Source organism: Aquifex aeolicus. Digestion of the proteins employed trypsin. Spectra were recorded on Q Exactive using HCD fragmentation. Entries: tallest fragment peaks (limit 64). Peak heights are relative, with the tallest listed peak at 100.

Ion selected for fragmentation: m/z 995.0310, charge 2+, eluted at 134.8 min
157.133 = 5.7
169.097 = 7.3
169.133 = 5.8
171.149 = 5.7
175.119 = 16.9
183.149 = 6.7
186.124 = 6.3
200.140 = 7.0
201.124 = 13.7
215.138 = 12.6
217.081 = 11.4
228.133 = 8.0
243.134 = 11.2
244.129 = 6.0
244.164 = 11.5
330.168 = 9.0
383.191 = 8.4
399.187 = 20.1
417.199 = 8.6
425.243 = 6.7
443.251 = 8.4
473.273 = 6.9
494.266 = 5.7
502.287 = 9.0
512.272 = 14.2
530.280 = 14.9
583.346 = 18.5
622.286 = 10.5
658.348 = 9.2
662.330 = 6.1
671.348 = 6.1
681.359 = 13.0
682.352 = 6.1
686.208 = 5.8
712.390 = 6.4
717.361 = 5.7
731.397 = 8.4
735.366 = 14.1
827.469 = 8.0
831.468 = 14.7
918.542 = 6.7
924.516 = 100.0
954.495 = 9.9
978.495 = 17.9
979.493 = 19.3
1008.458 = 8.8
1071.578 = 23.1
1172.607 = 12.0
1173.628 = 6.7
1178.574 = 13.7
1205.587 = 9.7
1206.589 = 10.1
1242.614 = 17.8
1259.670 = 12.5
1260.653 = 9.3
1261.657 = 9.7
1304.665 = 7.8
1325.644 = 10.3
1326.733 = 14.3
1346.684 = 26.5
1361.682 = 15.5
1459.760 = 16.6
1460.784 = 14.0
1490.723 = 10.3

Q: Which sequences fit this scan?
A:
1) SLSEILSSTFPPASVTGAPK, probability 0.98

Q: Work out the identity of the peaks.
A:
  201.124 b2
  244.164 y2
  330.168 internal LSE
  399.187 b4-18
  417.199 b4
  443.251 internal LSEI
  473.273 y5
  502.287 a5
  512.272 b5-18
  530.280 b5
  712.390 b7-18
  827.469 y9
  924.516 y10
  1071.578 y11
  1242.614 y13-17
  1259.670 b12
  1346.684 y14
  1459.760 y15

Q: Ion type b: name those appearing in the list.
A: b2, b4, b5 and b12.

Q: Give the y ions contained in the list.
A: y2, y5, y9, y10, y11, y14 and y15.

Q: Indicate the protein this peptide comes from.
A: p-aminobenzoate synthetase (pabB, O67217), residues 244 to 263.

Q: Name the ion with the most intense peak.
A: The ion y10 gives the peak at m/z 924.516; it corresponds to the last 10 residues (PPASVTGAPK), charge 1+.